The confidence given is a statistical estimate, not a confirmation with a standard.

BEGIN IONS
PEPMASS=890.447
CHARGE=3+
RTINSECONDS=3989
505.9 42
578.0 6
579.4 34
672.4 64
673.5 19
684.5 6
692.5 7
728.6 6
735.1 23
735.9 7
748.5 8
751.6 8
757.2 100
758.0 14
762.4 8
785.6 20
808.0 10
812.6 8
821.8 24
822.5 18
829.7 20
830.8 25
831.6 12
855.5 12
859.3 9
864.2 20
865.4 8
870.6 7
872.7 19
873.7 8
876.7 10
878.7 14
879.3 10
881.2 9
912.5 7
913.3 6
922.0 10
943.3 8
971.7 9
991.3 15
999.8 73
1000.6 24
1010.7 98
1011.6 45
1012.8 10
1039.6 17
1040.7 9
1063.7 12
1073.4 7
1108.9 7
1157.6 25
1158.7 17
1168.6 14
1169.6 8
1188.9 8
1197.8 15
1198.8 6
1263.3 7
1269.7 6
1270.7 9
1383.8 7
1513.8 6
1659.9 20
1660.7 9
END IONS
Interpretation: TPTSVNQTPIETNEFPQLPEGLEK
Match probability: 99%
Molecular formula: C117H185N29O42 | Share of listed intensity explained: 65% | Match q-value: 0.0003 | Protein: Bridge-like lipid transfer protein family member 1 (Bltp1, A2AAE1) | Residues: 2950-2973 | Taxon: Mus musculus | Observed mass: 2668.319 Da | Residues the ladder does not order: T1-Q7, T8-P9, T12-N13, P19-L22, E23-K24
Explained peaks:
ion	m/z
y9^2	505.9
y10^2	579.4
y6	672.4
y6+i	673.5
b7	728.6
y13^2	751.6
b14^2	757.2
y7	785.6
b8-17	812.6
b15^2	830.8
y15^2	872.7
b16^2	879.3
b17^2	943.3
y17^2	971.7
b18^2	999.8
y9	1010.7
y9+i	1011.6
b10	1039.6
b10+i	1040.7
y10	1157.6
y10+i	1158.7
b11	1168.6
b11+i	1169.6
b22-18^2	1188.9
b22^2	1197.8
b13	1383.8
b15	1659.9
b15+i	1660.7

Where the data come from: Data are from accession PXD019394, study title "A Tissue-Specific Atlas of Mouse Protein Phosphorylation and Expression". The sample under study is from Mus musculus. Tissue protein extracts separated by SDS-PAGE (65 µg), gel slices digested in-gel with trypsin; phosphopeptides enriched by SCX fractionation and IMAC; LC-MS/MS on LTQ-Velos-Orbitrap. The sample: run type: fraction series; material: brain; extract: whole proteome, in-gel tryptic digest; fraction: 1. Digest: trypsin. Fragmentation was done with CID. Fragments were measured at unit resolution, so match them within 0.5 m/z.